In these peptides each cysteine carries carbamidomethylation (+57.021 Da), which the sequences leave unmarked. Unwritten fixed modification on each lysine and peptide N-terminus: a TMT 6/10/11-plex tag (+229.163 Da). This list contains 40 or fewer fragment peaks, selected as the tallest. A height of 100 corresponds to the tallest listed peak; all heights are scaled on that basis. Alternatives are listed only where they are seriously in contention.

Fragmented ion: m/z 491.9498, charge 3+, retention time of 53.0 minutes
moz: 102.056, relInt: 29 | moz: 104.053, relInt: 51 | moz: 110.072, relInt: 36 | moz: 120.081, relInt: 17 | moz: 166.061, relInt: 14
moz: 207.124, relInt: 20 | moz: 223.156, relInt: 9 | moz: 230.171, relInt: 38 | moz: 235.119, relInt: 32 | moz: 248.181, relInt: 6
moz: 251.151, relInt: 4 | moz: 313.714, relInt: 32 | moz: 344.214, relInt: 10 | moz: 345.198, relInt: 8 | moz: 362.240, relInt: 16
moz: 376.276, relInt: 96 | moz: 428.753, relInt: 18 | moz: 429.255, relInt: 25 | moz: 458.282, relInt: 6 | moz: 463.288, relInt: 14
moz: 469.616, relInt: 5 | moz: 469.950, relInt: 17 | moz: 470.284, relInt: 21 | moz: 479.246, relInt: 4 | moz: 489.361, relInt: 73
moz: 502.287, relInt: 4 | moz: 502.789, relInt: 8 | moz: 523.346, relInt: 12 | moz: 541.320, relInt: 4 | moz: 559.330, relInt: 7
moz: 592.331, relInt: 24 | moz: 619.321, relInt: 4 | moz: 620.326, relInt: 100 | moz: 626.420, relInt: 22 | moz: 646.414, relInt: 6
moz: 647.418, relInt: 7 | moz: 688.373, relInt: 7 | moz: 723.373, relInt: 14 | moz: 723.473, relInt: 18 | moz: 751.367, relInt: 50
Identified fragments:
376.276 y1
489.361 y2
626.420 y3
313.714 y3++
723.473 y4
362.240 y4++
344.214 b2
620.326 b4
751.367 b5
463.288 a3
592.331 a4
723.373 a5
207.124 internal PH-CO
223.156 internal HI-CO
235.119 internal PH
251.151 internal HI
479.246 internal MPHI
102.056 Imm-E
104.053 Imm-M
110.072 Imm-H
120.081 Imm-F
230.171 intact tag
Match: GGFEMPHIK, 99%
Molecular formula: C62[13C]8H110N14[15N]2O16S
Calculated monoisotopic mass: 1472.8216 Da
Error: +4.1 ppm
Matched intensity: 80%
Cleavages seen: 6 of 8
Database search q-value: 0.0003
Protein match: AHNAK nucleoprotein (AHNAK, A0A669F3B5)
Taxon: Oreochromis niloticus
Observed mass: 1472.828 Da
Stretches of unproven order: G1-G2, F3-E4

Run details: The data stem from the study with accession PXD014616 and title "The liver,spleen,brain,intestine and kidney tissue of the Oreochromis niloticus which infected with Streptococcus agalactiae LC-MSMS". The sample was sourced from Oreochromis niloticus niloticus. Recorded for this sample: fraction: 5. Proteins were digested with trypsin. Spectra from Q Exactive, fragmentation method HCD.